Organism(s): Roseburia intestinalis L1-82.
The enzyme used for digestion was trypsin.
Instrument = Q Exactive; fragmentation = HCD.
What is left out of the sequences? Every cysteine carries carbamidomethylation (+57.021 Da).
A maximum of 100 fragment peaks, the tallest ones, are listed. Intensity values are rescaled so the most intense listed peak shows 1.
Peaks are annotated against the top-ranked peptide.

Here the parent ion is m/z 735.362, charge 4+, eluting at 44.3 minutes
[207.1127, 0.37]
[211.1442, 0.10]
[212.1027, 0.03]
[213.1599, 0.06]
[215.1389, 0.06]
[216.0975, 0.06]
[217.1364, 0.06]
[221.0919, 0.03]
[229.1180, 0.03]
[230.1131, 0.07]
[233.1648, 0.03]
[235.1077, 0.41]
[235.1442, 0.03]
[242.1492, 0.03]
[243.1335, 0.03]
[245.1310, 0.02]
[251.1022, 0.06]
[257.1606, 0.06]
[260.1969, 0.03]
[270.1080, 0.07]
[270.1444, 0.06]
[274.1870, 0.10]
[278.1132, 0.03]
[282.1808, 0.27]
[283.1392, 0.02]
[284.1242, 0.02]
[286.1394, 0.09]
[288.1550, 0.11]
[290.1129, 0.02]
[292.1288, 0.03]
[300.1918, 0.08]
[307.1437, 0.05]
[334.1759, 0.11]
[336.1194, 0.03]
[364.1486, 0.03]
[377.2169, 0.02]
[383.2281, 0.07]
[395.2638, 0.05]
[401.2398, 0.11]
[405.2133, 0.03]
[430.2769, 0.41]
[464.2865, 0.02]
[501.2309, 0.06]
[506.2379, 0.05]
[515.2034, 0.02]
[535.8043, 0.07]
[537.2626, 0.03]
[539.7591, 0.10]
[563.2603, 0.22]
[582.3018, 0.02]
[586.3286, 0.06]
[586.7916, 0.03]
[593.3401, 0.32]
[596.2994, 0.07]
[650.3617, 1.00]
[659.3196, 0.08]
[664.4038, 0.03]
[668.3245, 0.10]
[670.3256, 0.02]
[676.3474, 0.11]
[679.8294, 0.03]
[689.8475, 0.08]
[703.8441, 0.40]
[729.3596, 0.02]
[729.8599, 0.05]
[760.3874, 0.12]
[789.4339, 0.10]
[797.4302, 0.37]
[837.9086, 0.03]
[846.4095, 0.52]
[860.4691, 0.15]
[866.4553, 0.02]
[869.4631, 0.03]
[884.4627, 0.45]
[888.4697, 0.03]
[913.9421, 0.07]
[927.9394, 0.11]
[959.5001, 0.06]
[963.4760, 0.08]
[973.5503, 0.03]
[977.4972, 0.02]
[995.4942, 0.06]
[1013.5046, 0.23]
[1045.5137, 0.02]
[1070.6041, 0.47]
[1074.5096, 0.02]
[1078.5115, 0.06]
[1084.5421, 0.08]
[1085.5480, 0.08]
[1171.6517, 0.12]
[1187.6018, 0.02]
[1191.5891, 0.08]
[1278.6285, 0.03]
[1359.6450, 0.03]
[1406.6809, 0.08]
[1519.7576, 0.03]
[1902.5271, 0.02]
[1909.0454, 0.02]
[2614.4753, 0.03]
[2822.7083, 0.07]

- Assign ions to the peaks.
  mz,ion
207.11,a2
216.10,internal SGA
221.09,internal GY
229.12,internal DI
235.11,b2
242.15,internal AVA
257.16,y2-NH3
274.19,y2
278.11,internal GYG
286.14,internal IGD
292.13,internal SFG
334.18,b3
336.12,internal GDY
364.15,internal YAE
377.22,a4
405.21,b4
430.28,y4
539.76,b10^2
593.34,y5
596.30,b11^2
650.36,y6
659.32,b13-H2O^2
668.32,b13^2
703.84,b14^2
760.39,b15^2
797.43,y7
846.41,b17^2
866.46,y8-H2O
884.46,y8
927.94,b18^2
963.48,b9
995.49,y9-H2O
1013.50,y9
1078.51,b10
1084.54,y10
1085.55,y10 iso1
1191.59,b11
1278.63,b12
1406.68,b14
1519.76,b15

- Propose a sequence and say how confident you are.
  YAVAGNHLHDISGAIGDYAESFGYGVVR
Probability: 99%

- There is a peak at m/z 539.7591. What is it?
  The identity of the m/z 539.7591 peak is b10^2: the first 10 residues (YAVAGNHLHD), charge 2+.